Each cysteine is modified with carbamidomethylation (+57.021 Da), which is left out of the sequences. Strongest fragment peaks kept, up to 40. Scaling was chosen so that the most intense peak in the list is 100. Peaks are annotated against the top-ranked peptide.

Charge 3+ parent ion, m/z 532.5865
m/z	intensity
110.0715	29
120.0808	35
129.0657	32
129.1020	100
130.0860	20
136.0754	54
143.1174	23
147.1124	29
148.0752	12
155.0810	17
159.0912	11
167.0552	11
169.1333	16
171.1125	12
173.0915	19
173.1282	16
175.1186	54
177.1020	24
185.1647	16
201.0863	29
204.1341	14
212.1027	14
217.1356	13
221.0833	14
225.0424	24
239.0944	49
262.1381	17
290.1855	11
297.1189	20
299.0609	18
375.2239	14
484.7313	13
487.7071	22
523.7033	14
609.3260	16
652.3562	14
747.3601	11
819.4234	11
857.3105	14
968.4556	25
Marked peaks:
- y1, 175.1186
- y4, 652.3562
- y7, 968.4556
- y7^2, 484.7313
- imm Y, 136.0754
- imm W, 159.0912
Possible sequences:
- EQAEAVSNDWYKR (fairly high, 90%)
Chemical formula: C69H102N20O24
Calculated mass: 1594.7376 Da
Precursor mass error: +0.1 ppm
Bond coverage: 3 of 12
Protein's organism: Phaeodactylum tricornutum
Precursor neutral mass: 1594.738 Da
Residues the ladder does not order: E1-V6, S7-D9, W10-K12

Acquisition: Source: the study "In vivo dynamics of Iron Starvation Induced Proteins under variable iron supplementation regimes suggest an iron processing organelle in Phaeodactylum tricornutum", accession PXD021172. organism=Phaeodactylum tricornutum. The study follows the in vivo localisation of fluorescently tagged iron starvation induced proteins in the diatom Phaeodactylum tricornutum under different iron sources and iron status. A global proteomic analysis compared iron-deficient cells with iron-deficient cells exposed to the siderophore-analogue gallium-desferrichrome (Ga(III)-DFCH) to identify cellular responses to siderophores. Protease for the digest: trypsin. For these measurements the instrument was Q Exactive Plus.